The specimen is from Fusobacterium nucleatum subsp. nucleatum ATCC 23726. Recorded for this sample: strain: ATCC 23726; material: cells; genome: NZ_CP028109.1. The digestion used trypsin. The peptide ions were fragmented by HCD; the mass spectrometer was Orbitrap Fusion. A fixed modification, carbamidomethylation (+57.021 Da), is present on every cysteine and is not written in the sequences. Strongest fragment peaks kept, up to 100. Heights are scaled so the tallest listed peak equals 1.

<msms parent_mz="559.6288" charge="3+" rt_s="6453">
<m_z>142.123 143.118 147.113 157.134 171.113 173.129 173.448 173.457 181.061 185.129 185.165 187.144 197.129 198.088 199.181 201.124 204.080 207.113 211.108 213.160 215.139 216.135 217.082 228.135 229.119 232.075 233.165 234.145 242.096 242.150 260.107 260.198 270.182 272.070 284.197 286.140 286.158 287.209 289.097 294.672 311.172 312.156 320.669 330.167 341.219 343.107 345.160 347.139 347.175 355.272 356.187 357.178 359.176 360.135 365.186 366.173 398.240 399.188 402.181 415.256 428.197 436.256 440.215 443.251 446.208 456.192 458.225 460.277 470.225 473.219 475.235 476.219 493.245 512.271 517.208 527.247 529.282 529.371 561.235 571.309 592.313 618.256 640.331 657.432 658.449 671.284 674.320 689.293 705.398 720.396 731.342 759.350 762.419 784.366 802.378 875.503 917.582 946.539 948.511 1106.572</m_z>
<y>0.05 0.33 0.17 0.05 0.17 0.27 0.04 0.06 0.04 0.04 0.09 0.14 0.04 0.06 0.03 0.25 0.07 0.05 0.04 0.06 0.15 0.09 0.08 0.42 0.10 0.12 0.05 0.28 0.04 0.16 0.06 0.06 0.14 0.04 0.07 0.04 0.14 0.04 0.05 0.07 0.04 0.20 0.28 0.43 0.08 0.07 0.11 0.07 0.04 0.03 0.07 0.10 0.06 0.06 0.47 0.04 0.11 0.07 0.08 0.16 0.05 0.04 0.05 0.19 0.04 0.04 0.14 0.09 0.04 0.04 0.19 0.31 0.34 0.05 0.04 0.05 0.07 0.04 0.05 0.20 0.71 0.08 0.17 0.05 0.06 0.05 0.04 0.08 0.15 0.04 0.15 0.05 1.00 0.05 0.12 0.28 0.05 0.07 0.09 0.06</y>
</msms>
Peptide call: ITDLQCALGIVQMSK
Certainty: high, 99%
Mods: only the fixed ones | Molecular formula: C71H125N19O23S2 | Explained intensity: 75% | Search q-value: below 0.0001 | From protein: UDP-4-keto-6-deoxy-N-acetylglucosamine 4-aminotransferase (pseC, D5RFF7) | Location: 240-254 | Organism: Fusobacterium nucleatum | Precursor neutral mass: 1675.865 Da | Stretches of unproven order: I1-T2
Interpreted peaks:
internal LG-CO 143.118
y1 147.113
internal AL-CO 157.134
internal LG 171.113
internal AL 185.129
internal IV-CO 185.165
a2 187.144
b2-H2O 197.129
internal DL-CO 201.124
internal CA-CO 204.080
internal IV 213.160
b2 215.139
y2-H2O 216.135
internal TD 217.082
internal VQ 228.135
internal DL 229.119
internal CA 232.075
y2 234.145
internal LQ 242.150
internal QM 260.107
internal GIV 270.182
internal LGI 284.197
internal QC 289.097
b3-H2O 312.156
b3 330.167
internal IVQ 341.219
internal CAL 345.160
internal QMS 347.139
y3-H2O 347.175
internal DLQ 357.178
internal VQM 359.176
internal QCA 360.135
y3 365.186
internal GIVQ 398.240
internal LQC 402.181
a4 415.256
b4 443.251
internal VQMS 446.208
internal TDLQ 458.225
internal LQCA 473.219
y4-H2O 475.235
y4-NH3 476.219
y4 493.245
internal DLQC 517.208
b5 571.309
y5 592.313
y6 705.398
b6 731.342
y7 762.419
b7-H2O 784.366
b7 802.378
y8 875.503
y9 946.539
y10 1106.572